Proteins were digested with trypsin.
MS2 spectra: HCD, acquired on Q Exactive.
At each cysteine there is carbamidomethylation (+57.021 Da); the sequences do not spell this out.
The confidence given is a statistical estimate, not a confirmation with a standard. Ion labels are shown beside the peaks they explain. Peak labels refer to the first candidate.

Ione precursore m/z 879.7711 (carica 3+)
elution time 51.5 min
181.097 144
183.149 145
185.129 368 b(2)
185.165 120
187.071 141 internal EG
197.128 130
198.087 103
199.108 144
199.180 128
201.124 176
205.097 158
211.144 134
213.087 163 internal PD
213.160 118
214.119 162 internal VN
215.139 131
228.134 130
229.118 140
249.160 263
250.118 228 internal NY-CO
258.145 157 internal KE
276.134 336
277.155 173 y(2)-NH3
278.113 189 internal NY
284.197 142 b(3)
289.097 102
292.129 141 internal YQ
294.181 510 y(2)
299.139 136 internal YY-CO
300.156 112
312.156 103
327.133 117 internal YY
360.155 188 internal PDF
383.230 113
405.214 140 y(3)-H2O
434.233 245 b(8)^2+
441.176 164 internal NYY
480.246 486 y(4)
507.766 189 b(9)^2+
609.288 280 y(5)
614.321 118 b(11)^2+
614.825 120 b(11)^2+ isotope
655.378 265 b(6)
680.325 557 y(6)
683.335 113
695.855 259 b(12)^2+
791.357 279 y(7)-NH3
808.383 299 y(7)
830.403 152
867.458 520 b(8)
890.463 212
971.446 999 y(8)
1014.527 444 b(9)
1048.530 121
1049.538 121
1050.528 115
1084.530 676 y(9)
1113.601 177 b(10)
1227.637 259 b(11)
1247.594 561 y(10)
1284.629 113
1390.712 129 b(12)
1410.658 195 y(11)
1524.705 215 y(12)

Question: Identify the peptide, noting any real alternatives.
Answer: LAVKENPDFVNYYLYQAEGEFK, near certain

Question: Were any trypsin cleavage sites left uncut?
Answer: n = 1; after K4.

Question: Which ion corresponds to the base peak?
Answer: Identity of m/z 971.446: y(8) - the last 8 residues (YQAEGEFK), charge 1+.

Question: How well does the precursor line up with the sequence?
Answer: From the calculated m/z, 879.7672, an error of +4.4 ppm follows.

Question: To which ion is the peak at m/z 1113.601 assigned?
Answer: The ion at m/z 1113.601 is b(10), corresponding to the first 10 residues (LAVKENPDFV), charge 1+.